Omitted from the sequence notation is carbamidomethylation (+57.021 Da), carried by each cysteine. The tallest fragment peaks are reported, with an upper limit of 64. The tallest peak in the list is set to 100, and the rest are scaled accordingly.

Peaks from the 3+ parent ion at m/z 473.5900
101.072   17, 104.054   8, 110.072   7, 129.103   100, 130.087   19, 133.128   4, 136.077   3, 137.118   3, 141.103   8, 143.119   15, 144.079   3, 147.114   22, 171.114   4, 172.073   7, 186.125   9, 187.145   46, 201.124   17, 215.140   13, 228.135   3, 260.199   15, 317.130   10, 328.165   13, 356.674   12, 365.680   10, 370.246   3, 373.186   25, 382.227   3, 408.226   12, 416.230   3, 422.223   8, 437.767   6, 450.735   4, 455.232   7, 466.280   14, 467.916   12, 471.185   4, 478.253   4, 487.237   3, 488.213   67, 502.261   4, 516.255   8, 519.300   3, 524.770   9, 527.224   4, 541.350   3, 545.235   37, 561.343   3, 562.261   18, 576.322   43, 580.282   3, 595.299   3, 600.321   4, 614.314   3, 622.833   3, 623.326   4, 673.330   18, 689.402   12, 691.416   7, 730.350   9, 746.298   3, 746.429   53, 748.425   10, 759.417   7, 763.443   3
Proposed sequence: RTDDGKGLGMQLK
Probability correct: 0.99
Calculated monoisotopic mass: 1417.7347 Da
Error: +9.4 ppm
Intensity explained: 72%
From protein: Cell death regulator Aven (AVEN, Q9NQS1)
Residues: 218-230
Taxon: Homo sapiens
Precursor neutral mass: 1417.748 Da
Assignments:
* 147.114 = y1
* 260.199 = y2
* 519.300 = y4
* 576.322 = y5
* 689.402 = y6
* 746.429 = y7
* 437.767 = y8^2+
* 466.280 = y9^2+
* 373.186 = b3
* 488.213 = b4
* 545.235 = b5
* 673.330 = b6
* 730.350 = b7
* 365.680 = b7^2+
* 422.223 = b8^2+
* 450.735 = b9^2+
* 516.255 = b10^2+
* 580.282 = b11^2+
* 129.103 = y1-H2O
* 130.087 = y1-NH3
* 370.246 = y3-H2O
* 471.185 = b4-NH3
* 527.224 = b5-H2O
* 328.165 = b6-H2O^2+
* 356.674 = b7-H2O^2+
* 467.916 = precursor-NH3^3+
* 143.119 = internal GL-CO
* 171.114 = internal GL
* 186.125 = internal GK
* 228.135 = internal GLG
* 317.130 = internal GMQ
* 101.072 = immonium Q
* 104.054 = immonium M

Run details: The biological material was derived from Homo sapiens. Recorded for this sample: extract: whole proteome; method: triplex SILAC (light/medium/heavy), basic reversed-phase fractionation, Q Exactive; silac mix: light DMSO, medium lenalidomide 1 uM, heavy lenalidomide 10 uM; fraction: 19. The proteins underwent trypsin digestion. Fragmentation by HCD.